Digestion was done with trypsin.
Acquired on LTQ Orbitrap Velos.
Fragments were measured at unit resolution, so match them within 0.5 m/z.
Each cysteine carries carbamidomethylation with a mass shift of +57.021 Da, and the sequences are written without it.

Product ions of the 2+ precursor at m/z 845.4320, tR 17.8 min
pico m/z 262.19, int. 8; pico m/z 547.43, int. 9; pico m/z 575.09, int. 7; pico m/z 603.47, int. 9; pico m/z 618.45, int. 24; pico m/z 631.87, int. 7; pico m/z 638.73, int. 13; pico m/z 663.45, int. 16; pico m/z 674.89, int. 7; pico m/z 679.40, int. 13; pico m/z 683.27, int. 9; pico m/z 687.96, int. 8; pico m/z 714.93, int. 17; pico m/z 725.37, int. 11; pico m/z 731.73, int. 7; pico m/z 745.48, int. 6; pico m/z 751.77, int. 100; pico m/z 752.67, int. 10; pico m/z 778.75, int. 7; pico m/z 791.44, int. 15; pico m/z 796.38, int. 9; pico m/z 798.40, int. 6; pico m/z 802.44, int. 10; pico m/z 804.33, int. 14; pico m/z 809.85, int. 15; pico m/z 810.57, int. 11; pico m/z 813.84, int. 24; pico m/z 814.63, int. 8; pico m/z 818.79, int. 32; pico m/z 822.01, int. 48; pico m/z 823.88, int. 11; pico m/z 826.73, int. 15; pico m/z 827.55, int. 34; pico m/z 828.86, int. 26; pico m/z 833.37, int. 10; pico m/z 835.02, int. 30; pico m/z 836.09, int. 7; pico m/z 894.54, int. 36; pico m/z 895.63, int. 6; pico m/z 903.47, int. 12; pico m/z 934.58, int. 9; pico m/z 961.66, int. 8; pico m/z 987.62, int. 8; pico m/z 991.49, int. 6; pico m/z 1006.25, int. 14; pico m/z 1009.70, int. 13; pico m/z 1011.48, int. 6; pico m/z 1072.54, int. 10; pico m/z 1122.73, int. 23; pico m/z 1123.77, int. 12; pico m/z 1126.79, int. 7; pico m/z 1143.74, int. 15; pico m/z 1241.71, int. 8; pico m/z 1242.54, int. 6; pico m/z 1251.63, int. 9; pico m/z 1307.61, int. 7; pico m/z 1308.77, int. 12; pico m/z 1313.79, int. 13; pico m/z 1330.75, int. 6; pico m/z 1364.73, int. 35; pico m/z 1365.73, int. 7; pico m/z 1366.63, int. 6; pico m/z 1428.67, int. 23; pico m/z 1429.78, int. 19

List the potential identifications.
{"STHGGKIDYIAGLDSR": "99%"}

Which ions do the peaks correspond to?
y2 at 262.19; y5 at 547.43; y6 at 618.45; b7-H2O at 663.45; y13++ at 683.27; b14++ at 714.93; y7 at 731.73; y14++ at 751.77; b8 at 796.38; y8 at 894.54; y8 13C at 895.63; y9-H2O at 991.49; y9 at 1009.70; b10 at 1072.54; y10 at 1122.73; y10 13C at 1123.77; b11-NH3 at 1126.79; b11 at 1143.74; y12 at 1307.61; b13 at 1313.79; y13 at 1364.73; y13 13C at 1365.73; b14 at 1428.67; b14 13C at 1429.78